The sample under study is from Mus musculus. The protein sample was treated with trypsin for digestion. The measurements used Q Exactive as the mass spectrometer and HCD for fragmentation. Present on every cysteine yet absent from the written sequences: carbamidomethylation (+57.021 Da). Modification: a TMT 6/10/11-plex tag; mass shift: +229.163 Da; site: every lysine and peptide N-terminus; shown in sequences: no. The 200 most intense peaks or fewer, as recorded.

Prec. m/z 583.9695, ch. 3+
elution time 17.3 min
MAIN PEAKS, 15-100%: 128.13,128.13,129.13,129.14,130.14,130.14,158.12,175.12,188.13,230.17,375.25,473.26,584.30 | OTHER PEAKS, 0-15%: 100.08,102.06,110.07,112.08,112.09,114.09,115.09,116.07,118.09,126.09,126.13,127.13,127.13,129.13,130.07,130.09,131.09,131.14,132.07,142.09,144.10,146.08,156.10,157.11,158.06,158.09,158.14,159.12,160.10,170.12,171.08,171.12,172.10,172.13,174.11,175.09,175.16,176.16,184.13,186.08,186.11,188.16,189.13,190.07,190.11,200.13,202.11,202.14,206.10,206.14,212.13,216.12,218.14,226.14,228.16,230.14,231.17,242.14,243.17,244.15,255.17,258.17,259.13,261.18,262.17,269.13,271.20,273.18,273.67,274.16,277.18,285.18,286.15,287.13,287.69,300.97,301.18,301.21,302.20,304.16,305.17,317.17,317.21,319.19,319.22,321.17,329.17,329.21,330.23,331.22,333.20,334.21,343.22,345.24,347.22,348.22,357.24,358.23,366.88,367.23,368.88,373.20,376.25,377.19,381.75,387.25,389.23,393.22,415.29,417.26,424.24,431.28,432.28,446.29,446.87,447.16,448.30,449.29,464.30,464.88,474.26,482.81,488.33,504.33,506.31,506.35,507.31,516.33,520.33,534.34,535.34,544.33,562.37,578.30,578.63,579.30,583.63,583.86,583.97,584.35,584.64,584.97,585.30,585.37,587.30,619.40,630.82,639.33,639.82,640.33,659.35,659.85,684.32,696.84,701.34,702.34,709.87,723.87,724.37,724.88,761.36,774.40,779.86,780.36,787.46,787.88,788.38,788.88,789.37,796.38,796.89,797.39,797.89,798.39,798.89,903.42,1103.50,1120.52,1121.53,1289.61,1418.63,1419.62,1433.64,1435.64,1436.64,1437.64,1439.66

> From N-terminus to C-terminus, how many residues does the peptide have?
It has 10 residues.

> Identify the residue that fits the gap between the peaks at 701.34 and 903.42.
Measured gap 202.08 versus residue mass 202.07: a match to tryptophan (W) with oxidation.

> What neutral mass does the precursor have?
From (m/z − 1.00728) × 3 we get 1748.887 Da.

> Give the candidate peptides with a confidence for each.
QDNNW(ox)GKEER
Conf.: 0.90
Next best: none found

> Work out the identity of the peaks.
102.06 is imm. E, 112.09 is imm. R-NH3, 126.13 is tag reporter, 127.13 is tag reporter, 127.13 is tag reporter, 128.13 is tag reporter, 128.13 is tag reporter, 129.13 is tag reporter, 129.13 is tag reporter, 129.14 is tag reporter, 130.14 is tag reporter, 130.14 is tag reporter, 131.14 is tag reporter, 157.11 is y1-H2O, 158.09 is y1-NH3, 175.12 is y1, 230.17 is whole tag, 231.17 is whole tag M+1, 286.15 is y2-H2O, 287.13 is y2-NH3, 304.16 is y2, 305.17 is y2 M+1, 330.23 is a1, 358.23 is b1, 424.24 is y5++, 473.26 is b2, 474.26 is b2 M+1, 578.30 is p-NH3+++, 578.63 is p-NH3+++ M+1, 583.97 is p+++, 584.30 is p+++ M+1, 584.64 is p+++ M+2, 584.97 is p+++ M+3, 587.30 is b3, 630.82 is y8-NH3++, 639.33 is y8++, 639.82 is y8++ M+1, 640.33 is y8++ M+2, 659.35 is b7++, 659.85 is b7++ M+1, 684.32 is b4-NH3, 696.84 is y9++, 701.34 is b4, 702.34 is b4 M+1, 723.87 is b8++, 724.37 is b8++ M+1, 724.88 is b8++ M+2, 903.42 is b5

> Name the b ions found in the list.
b1, b2, b3, b4, b5, b7 and b8.

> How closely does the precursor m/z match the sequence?
A theoretical m/z of 583.9689 puts the error at +1.1 ppm.

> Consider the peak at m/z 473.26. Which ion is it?
The ion b2 accounts for m/z 473.26: the first 2 residues (QD), charge 1+.